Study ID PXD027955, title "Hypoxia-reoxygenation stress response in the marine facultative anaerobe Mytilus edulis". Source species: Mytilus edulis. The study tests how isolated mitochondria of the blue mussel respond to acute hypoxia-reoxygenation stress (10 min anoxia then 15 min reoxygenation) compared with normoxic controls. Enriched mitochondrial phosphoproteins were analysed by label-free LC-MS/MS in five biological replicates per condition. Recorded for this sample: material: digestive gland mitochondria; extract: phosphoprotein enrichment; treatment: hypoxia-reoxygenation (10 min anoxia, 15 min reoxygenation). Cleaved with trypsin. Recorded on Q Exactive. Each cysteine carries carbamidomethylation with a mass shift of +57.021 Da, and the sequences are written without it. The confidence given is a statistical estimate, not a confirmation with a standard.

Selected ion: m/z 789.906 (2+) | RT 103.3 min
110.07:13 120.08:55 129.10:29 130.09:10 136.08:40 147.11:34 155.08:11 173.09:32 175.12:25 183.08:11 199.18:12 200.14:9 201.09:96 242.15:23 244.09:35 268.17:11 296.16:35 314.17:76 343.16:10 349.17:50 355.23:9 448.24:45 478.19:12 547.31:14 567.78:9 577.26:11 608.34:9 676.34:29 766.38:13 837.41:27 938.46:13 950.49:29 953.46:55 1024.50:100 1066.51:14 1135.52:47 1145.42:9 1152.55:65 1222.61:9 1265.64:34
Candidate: EALLQAYNEVVSDK (confidence 0.99)
Formula: C69H111N17O25; Backbone bonds with an ion: 10 of 13; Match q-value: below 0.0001; From protein: DBNL (MEDL_67704, A0A8S3VMV7); Residues: 10-23; Species: Mytilus edulis; Neutral mass: 1577.797 Da; Residues whose order the peaks leave open: E1-A2, Y7-N8, S12-D13
Peaks accounted for: y(1)-H2O 129.10 | y(1)-NH3 130.09 | Imm-Y 136.08 | y(1) 147.11 | a(2) 173.09 | b(2)-H2O 183.08 | b(2) 201.09 | LQ internal 242.15 | NE internal 244.09 | b(3)-H2O 296.16 | b(3) 314.17 | NEV internal 343.16 | y(3) 349.17 | LLQ internal 355.23 | y(4) 448.24 | AYNE internal 478.19 | y(5) 547.31 | y(10)-H2O^2+ 567.78 | b(6)-H2O 608.34 | y(6) 676.34 | y(8) 953.46 | y(9) 1024.50 | y(10)-NH3 1135.52 | y(10) 1152.55 | y(11) 1265.64